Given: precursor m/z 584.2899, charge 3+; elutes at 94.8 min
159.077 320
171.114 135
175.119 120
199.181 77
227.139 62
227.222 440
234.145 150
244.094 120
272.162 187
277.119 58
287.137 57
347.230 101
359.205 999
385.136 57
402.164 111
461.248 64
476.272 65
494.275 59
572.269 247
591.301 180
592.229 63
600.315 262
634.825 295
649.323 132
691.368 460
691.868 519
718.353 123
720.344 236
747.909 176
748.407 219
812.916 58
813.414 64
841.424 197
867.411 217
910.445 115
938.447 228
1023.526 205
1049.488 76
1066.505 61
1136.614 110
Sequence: VASAQDLQAFEDELSK
Conf.: confident, 99%
Modified residues: none
Share of listed intensity explained: 26%
Protein match: Phospholipase A-2-activating protein (plaa, Q7SXM2)
Organism: Danio rerio
Neutral mass: 1749.848 Da
Ion assignments: 171.114 = b2; 234.145 = y2; 287.137 = int(SAQ); 347.230 = y3; 402.164 = int(SAQD); 476.272 = y4; 572.269 = b6; 591.301 = y5; 720.344 = y6; 813.414 = b8; 867.411 = y7; 938.447 = y8; 1049.488 = y9-NH3; 1066.505 = y9

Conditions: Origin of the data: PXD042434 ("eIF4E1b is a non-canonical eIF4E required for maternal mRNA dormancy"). Sample origin: Danio rerio. Digestion enzyme: trypsin. Peptides were fragmented with HCD.